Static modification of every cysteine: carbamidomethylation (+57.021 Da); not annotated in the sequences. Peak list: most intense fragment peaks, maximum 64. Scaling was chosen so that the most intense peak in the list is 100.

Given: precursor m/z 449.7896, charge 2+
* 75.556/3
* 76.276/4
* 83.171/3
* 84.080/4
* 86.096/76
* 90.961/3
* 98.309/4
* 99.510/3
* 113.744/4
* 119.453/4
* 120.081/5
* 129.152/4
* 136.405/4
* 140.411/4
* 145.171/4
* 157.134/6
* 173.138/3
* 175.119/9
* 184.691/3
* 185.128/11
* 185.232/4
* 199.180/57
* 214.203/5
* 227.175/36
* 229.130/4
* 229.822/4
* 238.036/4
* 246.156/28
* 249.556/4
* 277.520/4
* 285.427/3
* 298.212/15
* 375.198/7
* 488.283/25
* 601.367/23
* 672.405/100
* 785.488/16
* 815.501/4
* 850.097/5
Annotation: y1 = 175.119, y2 = 246.156, y3 = 375.198, y4 = 488.283, y5 = 601.367, y6 = 672.405, y7 = 785.488, b2 = 227.175, b3 = 298.212, y2-NH3 = 229.130, a2 = 199.180, internal LA-CO = 157.134, internal LA = 185.128, L/I immonium = 86.096
Likeliest peptide: LLAILEAR [99%]
Modified residues: none | Formula: C41H75N11O11 | Monoisotopic mass: 897.5648 Da | Error: -0.1 ppm | Explained intensity: 81% | Bonds covered: 7 of 7 | Order not shown by the fragments: none

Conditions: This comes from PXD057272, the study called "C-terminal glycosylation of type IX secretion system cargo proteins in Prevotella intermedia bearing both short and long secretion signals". Organism: Prevotella intermedia ATCC 25611 = DSM 20706. Sample details: strain: ATCC 25611; medium: brain-heart infusion and tryptic soy broth with hemin, vitamin K and cysteine; time: 24 h growth. Proteins were digested with trypsin. Instrument: Orbitrap Fusion Lumos.